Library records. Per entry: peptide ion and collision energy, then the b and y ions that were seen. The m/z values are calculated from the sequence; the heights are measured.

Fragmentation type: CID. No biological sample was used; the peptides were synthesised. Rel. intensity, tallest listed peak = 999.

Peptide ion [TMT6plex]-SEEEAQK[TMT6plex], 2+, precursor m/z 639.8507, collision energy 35
317.202 107 b1
376.276 306 y1
446.245 293 b2
504.334 173 y2
575.371 999 y3
704.414 986 y4
775.367 226 b5
833.457 320 y5
903.426 333 b6
962.499 240 y6

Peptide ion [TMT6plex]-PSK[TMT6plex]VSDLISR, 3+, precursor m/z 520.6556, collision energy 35
175.119 76 y1
188.121 22 y3^2+
244.663 43 y4^2+
262.151 22 y2
375.235 22 y3
386.260 130 b3^2+
414.255 22 b2
435.794 87 b4^2+
479.310 43 b5^2+
488.319 879 y4
536.824 999 b6^2+
573.856 33 y8^2+
593.366 282 b7^2+
603.346 33 y5
617.372 87 y9^2+
649.908 304 b8^2+
690.378 54 y6
693.424 326 b9^2+
789.446 43 y7

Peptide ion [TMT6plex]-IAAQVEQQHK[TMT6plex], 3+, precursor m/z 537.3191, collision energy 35
257.171 220 y2^2+
321.200 20 y3^2+
343.254 60 b1
376.276 999 y1
385.230 40 y4^2+
414.291 60 b2
449.751 80 y5^2+
485.328 210 b3
499.285 90 y6^2+
513.335 759 y2
563.314 20 y7^2+
598.833 30 y8^2+
613.387 539 b4
617.841 170 b9^2+
634.351 150 y9^2+
641.393 140 y3
712.456 360 b5
769.452 70 y4
841.498 330 b6
898.494 30 y5
969.557 100 b7
1097.615 90 b8

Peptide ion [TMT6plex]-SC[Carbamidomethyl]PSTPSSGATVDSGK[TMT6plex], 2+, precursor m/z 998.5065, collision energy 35
317.202 60 b1
376.276 70 y1
433.297 60 y2
477.233 280 b2
520.329 809 y3
574.286 30 b3
617.827 30 y11^2+
635.356 210 y4
661.318 170 b4
734.425 350 y5
760.394 40 y14^2+
762.365 500 b5
835.472 180 y6
840.409 50 y15^2+
859.418 10 b6
906.509 50 y7
946.450 120 b7
963.531 160 y8
1033.482 70 b8
1050.563 110 y9
1090.504 60 b9
1137.595 80 y10
1161.541 110 b10
1234.648 999 y11
1262.588 110 b11
1335.695 110 y12
1361.657 140 b12
1422.727 30 y13
1476.684 629 b13
1519.780 400 y14
1563.716 40 b14
1620.737 30 b15
1679.811 50 y15

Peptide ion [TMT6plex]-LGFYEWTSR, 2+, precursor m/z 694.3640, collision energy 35
262.151 20 y2
343.254 200 b1
363.199 30 y3
400.276 120 b2
547.344 210 b3
549.278 759 y4
678.321 70 y5
710.407 180 b4
839.450 999 b5
841.384 180 y6
988.452 100 y7
1025.529 240 b6
1045.474 609 y8
1126.577 170 b7
1213.609 130 b8

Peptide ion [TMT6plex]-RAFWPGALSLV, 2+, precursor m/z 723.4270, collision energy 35
231.170 20 y2
386.271 20 b1
444.258 30 b5^2+
457.308 10 b2
472.769 30 b6^2+
502.324 10 y5
508.287 190 b7^2+
559.345 30 y6
564.829 310 b8^2+
604.377 80 b3
608.345 999 b9^2+
656.398 729 y7
664.887 769 b10^2+
790.456 270 b4
842.477 40 y8
887.509 10 b5
944.530 20 b6
989.545 10 y9
1015.568 70 b7
1128.652 100 b8
1215.684 80 b9

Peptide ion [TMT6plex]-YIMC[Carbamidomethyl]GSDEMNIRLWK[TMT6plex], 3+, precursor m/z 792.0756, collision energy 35
376.276 140 y1
393.234 160 b1
416.274 30 y4^2+
472.816 40 y5^2+
506.318 150 b2
529.837 40 y6^2+
562.355 170 y2
595.357 380 y7^2+
637.358 130 b3
659.879 999 y8^2+
675.439 180 y3
717.392 70 y9^2+
760.908 180 y10^2+
797.389 40 b4
831.540 40 y4
850.394 60 b12^2+
854.410 40 b5
869.434 180 y12^2+
906.936 30 b13^2+
934.955 400 y13^2+
941.442 40 b6
944.624 20 y5
991.497 410 y14^2+
999.976 60 b14^2+
1056.469 400 b7
1058.667 70 y6
1185.512 140 b8
1189.708 10 y7
1316.552 20 b9
1318.750 30 y8
1430.595 30 b10
1543.679 10 b11

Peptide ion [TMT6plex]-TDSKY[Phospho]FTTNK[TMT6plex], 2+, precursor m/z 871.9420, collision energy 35
331.218 20 b1
376.276 400 y1
446.245 20 b2
452.704 20 b5^2+
490.319 290 y2
526.239 10 b6^2+
576.762 30 b7^2+
591.366 330 y3
605.807 20 y7^2+
627.286 30 b8^2+
649.323 20 y8^2+
661.372 130 b4
684.308 60 b9^2+
692.414 340 y4
706.837 60 y9^2+
839.482 999 y5
904.401 140 b5
1051.470 140 b6
1082.512 190 y6
1152.518 130 b7
1210.607 30 y7
1253.565 60 b8
1297.639 50 y8
1367.608 250 b9

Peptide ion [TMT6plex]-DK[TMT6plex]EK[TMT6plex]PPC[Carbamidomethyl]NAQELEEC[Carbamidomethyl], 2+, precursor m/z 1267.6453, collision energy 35
702.455 40 b2
771.950 20 b7^2+
807.319 10 y6
828.971 170 b8^2+
831.498 210 b3
864.490 130 b9^2+
928.519 260 b10^2+
993.040 689 b11^2+
1049.582 480 b12^2+
1095.550 420 y14^2+
1114.103 789 b13^2+
1152.430 40 y9
1178.625 579 b14^2+
1188.755 999 b4
1249.482 70 y10
1285.808 20 b5
1346.535 669 y11
1542.892 30 b7
1656.935 40 b8
1703.793 120 y12
1727.972 30 b9
1832.836 20 y13
1856.030 20 b10
1985.073 10 b11

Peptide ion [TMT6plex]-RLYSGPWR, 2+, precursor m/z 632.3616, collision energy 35
361.198 10 y2
386.271 180 b1
403.740 20 b5^2+
452.266 110 b6^2+
458.251 30 y3
499.355 40 b2
515.273 70 y4
545.306 260 b7^2+
602.305 999 y5
662.419 30 b3
749.451 40 b4
765.368 90 y6
806.472 40 b5
878.452 330 y7
903.525 20 b6
1089.604 290 b7

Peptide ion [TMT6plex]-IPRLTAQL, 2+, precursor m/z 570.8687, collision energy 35
260.160 40 y2
331.198 20 y3
343.254 20 b1
355.250 40 b4^2+
405.774 100 b5^2+
432.245 50 y4
440.307 30 b2
441.292 250 b6^2+
505.321 999 b7^2+
596.408 10 b3
709.492 70 b4
798.483 10 y7
810.540 70 b5
881.577 220 b6
1009.636 40 b7

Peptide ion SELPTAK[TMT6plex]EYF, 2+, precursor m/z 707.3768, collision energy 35
217.082 20 b2
329.150 50 y2
330.166 50 b3
427.219 10 b4
443.747 20 y5^2+
458.192 20 y3
478.784 20 b7^2+
494.271 60 y6^2+
528.266 20 b5
542.797 999 y7^2+
543.306 470 b8^2+
599.304 509 b6
624.837 799 b9^2+
663.861 60 y9^2+
815.450 140 y4
886.487 60 y5
956.561 90 b7
987.535 30 y6
1084.588 260 y7
1085.604 170 b8
1197.672 20 y8